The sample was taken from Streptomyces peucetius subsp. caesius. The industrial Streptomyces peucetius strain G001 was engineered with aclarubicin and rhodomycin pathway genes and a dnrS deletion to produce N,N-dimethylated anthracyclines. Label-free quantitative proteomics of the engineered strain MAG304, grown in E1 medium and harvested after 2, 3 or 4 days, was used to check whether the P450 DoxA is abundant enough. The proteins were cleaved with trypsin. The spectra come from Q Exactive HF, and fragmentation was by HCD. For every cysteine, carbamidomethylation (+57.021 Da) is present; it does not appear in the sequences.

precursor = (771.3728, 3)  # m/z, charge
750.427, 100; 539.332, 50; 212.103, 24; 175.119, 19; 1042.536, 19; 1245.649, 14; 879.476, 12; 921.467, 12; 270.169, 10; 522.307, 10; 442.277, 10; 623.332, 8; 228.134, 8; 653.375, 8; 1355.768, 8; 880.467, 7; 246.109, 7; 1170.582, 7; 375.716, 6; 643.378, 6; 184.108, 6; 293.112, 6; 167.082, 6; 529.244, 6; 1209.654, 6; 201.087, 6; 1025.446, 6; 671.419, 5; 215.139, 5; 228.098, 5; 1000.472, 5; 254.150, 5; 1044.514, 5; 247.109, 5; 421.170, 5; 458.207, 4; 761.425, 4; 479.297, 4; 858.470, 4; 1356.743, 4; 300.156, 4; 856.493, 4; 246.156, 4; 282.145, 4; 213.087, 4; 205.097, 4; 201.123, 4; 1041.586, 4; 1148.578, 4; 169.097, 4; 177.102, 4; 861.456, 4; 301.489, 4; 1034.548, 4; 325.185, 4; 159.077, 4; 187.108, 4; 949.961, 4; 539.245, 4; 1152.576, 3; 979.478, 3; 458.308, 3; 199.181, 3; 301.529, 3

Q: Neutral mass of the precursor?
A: By the relation M = (m/z − 1.00728) × 3, M is 2311.097 Da.

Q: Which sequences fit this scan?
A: TGSMVAYEGFVQYEPNPPAVR
Probability: 99%

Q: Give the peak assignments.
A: y1 175.119, y4 442.277, y5 539.332, y5++ 270.169, y6 653.375, y7 750.427, y7++ 375.716, y8 879.476, y9 1042.536, b2 159.077, b3 246.109, y5-NH3 522.307, y8-H2O 861.456, y10-H2O 1152.576, b3-H2O 228.098, b5-H2O 458.207, b6-H2O 529.244, b10-H2O 1025.446, internal PA 169.097, internal GF-CO 177.102, internal PN-CO 184.108, internal GF 205.097, internal PN 212.103, internal VQ 228.134, internal YE 293.112, internal QYE 421.170

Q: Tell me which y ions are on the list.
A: y1, y4, y5, y6, y7, y8 and y9.

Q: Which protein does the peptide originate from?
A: AIM24 family protein (OGH68_24295, A0ABY6IBN2), residues 39 to 59.

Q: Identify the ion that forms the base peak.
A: You are looking at y7 at m/z 750.427, which corresponds to the last 7 residues (PNPPAVR), charge 1+.